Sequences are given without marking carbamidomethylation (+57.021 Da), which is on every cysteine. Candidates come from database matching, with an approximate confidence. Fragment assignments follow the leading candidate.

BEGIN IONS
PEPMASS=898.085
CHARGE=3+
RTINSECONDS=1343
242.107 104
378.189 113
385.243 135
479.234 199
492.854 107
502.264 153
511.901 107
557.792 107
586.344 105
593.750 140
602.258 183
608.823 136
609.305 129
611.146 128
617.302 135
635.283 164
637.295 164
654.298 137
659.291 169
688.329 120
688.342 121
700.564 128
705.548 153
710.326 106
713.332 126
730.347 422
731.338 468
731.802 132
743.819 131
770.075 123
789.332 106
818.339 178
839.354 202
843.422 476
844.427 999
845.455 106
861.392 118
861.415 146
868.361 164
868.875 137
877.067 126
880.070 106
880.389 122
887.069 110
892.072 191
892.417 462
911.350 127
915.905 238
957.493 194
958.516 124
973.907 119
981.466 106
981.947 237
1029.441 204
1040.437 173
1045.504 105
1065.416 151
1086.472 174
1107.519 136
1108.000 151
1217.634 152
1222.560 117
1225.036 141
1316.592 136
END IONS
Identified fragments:
y(5)	502.264
y(6)	617.302
y(7)	731.338
y(8)	844.427
y(9)	957.493
y(12)^2	608.823
y(22)^2	1107.519
b(3)	378.189
b(4)	479.234
b(8)	839.354
b(11)	1040.437
b(13)	1316.592
y(7)-H2O	713.332
y(16)-H2O^2	861.415
y(24)-H2O^2	1222.560
b(6)-H2O	635.283
parent-H2O^3	892.072
parent-NH3^3	892.417
ID: MVFTSSADGGSYICTGTLLNN(+0.98)GNSPK [0.75] / something else [0.25]
Precursor neutral mass: 2691.233 Da

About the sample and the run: Digestion enzyme: trypsin. Spectra were acquired on timsTOF Pro.